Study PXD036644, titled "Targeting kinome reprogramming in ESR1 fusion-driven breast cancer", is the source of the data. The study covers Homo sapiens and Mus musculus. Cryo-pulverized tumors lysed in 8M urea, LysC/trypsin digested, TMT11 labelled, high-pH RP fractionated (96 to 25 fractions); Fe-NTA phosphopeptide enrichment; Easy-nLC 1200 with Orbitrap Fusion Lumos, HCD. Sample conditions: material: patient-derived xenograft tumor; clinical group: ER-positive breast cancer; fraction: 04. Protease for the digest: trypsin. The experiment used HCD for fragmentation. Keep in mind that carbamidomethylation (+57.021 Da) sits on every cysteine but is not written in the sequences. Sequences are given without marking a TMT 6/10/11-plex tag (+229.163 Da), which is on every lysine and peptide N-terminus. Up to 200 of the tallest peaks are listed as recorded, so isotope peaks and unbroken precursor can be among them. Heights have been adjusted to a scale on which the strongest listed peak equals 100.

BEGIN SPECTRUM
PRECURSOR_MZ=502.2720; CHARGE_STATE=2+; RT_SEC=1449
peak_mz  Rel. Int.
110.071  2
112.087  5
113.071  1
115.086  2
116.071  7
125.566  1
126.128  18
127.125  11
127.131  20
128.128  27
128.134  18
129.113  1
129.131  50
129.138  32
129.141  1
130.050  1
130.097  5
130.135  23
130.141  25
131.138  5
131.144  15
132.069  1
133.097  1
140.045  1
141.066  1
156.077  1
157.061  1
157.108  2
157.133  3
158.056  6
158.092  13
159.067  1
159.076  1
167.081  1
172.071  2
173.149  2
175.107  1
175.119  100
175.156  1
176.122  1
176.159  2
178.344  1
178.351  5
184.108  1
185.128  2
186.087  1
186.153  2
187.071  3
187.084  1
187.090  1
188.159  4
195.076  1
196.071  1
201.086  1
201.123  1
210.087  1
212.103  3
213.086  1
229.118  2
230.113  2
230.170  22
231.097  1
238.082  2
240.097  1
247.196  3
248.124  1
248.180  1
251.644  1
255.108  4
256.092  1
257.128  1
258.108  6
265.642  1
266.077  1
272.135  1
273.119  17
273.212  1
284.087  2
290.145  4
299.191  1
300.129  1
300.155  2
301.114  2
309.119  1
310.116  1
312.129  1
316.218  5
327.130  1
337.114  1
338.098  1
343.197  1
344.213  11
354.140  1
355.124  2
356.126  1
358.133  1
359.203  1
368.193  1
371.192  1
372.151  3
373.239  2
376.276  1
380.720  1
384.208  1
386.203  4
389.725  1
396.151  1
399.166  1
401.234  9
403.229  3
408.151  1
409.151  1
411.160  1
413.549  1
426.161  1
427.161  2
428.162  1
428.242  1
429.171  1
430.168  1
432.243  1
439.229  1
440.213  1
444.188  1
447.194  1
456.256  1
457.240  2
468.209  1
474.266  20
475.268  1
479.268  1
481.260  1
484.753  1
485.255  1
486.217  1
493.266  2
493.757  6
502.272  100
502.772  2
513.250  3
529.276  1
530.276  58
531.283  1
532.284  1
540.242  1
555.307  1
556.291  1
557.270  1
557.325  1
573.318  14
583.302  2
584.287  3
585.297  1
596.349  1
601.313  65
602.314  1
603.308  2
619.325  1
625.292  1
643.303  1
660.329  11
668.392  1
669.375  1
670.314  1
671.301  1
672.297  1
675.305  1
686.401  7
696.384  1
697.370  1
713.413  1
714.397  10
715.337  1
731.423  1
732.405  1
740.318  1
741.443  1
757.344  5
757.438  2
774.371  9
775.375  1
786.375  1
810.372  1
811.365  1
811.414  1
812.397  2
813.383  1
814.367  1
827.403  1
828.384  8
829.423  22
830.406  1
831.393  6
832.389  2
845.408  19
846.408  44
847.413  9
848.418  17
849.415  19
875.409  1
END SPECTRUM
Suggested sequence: NGEAIDR - 0.99
PTMs: only the fixed ones; Chemical formula: C38[13C]4H71N12[15N]O15; Precursor error: -0.3 ppm; Explained intensity: 74%; Backbone bonds with an ion: 6 of 6; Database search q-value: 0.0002; Neutral mass: 1002.529 Da; Order taken from the database: none
Fragment assignments: immonium R-NH3 at 112.087, tag reporter at 126.128, tag reporter at 127.125, tag reporter at 127.131, tag reporter at 128.128, tag reporter at 128.134, immonium R at 129.113, tag reporter at 129.131, tag reporter at 129.138, tag reporter at 129.141, tag reporter at 130.135, tag reporter at 130.141, tag reporter at 131.138, tag reporter at 131.144, y1-H2O at 157.108, int(AI-CO) at 157.133, y1-NH3 at 158.092, int(GE-CO) at 159.076, y1 at 175.119, y1 M+1 at 176.122, int(AI) at 185.128, int(GE) at 187.071, int(EA) at 201.086, int(ID-CO) at 201.123, int(ID) at 229.118, whole tag at 230.170, int(GEA-H2O) at 240.097, int(GEA) at 258.108, y2-H2O at 272.135, y2-NH3 at 273.119, y2 at 290.145, int(AID) at 300.155, a1 at 316.218, b1 at 344.213, int(GEAI) at 371.192, a2 at 373.239, b2-NH3 at 384.208, y3-NH3 at 386.203, b2 at 401.234, y3 at 403.229, y4-H2O at 456.256, y4-NH3 at 457.240, y4 at 474.266, y4 M+1 at 475.268, parent-H2O(2+) at 493.266, parent-NH3(2+) at 493.757, parent(2+) at 502.272, parent(2+) M+1 at 502.772, b3-NH3 at 513.250, b3 at 530.276, b3 M+1 at 531.283, b3 M+2 at 532.284, a4 at 573.318, b4-H2O at 583.302, b4-NH3 at 584.287, y5-H2O at 585.297, b4 at 601.313, b4 M+1 at 602.314, y5 at 603.308, y6-NH3 at 643.303, y6 at 660.329, a5 at 686.401, b5-H2O at 696.384, b5-NH3 at 697.370, b5 at 714.397, b6-H2O at 811.414, b6-NH3 at 812.397, b6 at 829.423